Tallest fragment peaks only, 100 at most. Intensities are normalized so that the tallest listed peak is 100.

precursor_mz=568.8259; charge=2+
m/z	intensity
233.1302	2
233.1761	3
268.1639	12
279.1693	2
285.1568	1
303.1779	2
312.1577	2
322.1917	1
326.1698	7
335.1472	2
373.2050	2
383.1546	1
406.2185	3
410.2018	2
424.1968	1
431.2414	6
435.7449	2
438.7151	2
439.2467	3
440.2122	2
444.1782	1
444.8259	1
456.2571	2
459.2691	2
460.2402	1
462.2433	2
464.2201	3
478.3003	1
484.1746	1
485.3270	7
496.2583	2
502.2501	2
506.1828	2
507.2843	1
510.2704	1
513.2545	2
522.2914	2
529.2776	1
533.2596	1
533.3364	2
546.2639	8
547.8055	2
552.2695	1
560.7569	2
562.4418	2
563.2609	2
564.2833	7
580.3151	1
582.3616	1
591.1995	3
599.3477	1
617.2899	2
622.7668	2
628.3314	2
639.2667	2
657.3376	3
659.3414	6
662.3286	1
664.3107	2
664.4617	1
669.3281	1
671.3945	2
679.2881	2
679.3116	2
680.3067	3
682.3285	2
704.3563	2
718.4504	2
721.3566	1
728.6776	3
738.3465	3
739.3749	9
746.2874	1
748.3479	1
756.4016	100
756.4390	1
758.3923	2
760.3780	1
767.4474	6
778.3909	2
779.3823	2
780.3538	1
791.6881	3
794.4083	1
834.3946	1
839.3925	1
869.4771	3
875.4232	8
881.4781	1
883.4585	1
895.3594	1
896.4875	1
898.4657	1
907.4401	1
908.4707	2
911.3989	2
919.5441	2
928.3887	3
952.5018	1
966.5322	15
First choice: GLPIPIDQQR (0.99)
Chemical formula: C50H85N15O15
Mass error: +2.0 ppm
Matched intensity: 49%
Bonds covered: 7 of 9
Protein's organism: Brucella abortus
Order taken from the database: G1-L2, Q9-R10
Peak labels: b3+ 268.16, y2+ 303.18, internal PID 326.17, y3+ 431.24, b5+ 478.30, y4+ 546.26, y5+ 659.34, y6-NH3+ 739.37, y6+ 756.40, y7+ 869.48, y8+ 966.53

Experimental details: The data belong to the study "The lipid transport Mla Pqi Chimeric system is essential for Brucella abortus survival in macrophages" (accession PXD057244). Organism of origin: Brucella abortus. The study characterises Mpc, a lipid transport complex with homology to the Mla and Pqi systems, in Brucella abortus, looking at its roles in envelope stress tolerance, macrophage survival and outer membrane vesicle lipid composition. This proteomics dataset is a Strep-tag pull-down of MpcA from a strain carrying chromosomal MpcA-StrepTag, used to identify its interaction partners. Proteins were proteolysed with trypsin. Spectra were acquired on timsTOF Pro.